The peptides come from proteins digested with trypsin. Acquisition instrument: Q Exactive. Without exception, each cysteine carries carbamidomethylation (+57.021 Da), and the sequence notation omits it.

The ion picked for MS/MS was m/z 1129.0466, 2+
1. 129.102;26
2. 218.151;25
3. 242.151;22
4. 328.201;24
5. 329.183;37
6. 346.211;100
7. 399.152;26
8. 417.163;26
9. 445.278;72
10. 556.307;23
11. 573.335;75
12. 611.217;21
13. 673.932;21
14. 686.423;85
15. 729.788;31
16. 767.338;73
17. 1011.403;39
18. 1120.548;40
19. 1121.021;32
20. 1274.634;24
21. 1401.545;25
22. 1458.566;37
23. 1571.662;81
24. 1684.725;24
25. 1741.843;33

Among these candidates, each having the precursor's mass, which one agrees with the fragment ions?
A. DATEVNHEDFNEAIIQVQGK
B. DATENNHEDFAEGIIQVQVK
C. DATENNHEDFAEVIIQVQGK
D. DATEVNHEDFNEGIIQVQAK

Answer: D, DATEVNHEDFNEGIIQVQAK.

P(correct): 0.99
Assigned peaks: 218.15 is y2 | 346.21 is y3 | 445.28 is y4 | 573.34 is y5 | 686.42 is y6 | 1741.84 is y15 | 417.16 is b4 | 767.34 is b7 | 1011.40 is b9 | 1401.55 is b12 | 1458.57 is b13 | 729.79 is b13^2 | 1571.66 is b14 | 1684.73 is b15 | 129.10 is y1-H2O | 328.20 is y3-H2O | 329.18 is y3-NH3 | 556.31 is y5-NH3 | 399.15 is b4-H2O | 1120.55 is precursor-NH3^2 | 242.15 is internal-IQ